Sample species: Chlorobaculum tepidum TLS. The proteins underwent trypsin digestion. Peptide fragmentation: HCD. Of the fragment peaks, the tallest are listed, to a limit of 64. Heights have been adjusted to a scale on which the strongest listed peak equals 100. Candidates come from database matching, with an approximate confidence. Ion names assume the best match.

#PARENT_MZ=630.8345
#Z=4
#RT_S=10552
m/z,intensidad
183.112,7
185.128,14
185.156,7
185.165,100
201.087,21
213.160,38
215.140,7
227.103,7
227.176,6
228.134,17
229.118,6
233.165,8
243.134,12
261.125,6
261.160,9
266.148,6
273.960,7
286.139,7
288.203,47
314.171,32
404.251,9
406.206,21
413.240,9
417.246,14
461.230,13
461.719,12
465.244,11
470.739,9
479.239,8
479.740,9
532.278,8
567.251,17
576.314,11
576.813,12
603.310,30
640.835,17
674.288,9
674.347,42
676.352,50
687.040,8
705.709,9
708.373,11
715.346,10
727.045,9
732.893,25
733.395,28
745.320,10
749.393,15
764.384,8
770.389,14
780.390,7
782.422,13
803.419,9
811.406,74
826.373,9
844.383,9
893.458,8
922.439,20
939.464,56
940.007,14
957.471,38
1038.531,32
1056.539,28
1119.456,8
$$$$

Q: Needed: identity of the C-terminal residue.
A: The residue is arginine (R).

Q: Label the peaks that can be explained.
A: y2 +LR at 288.203, y3 +E at 417.246, y4 +D at 532.278, y5 +A at 603.310, y6 +A at 674.347, y7 +H at 811.406, y7++ at 406.206, y8 +Q at 939.464, y9 +V at 1038.531, y10++ +L at 576.314, y11++ +E at 640.835, y12++ +A at 676.352, y13++ +I at 732.893, y14++ +V at 782.422, y20+++ at 727.045, b2 +IV at 213.160, b9 at 957.471, b9++ at 479.239, b10 +V at 1056.539, y8-NH3 at 922.439, y8-H2O++ at 461.230, y8-NH3++ at 461.719, a2 at 185.165, int IA at 185.128, int AE at 201.087, int EL-CO at 215.140, int VQ at 228.134, int VE at 229.118, int EL at 243.134, int VEG at 286.139, int IAE at 314.171, int VIAE at 413.240, b9++ iso1 at 479.740, y10++ iso1 at 576.813, y13++ iso1 at 733.395

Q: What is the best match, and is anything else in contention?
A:
- IVEGPM[Oxidation]KDAVIAELVQHAADELR 99%

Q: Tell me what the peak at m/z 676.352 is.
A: The peak at m/z 676.352 is the ion y12++, which here means the last 12 residues (AELVQHAADELR), charge 2+.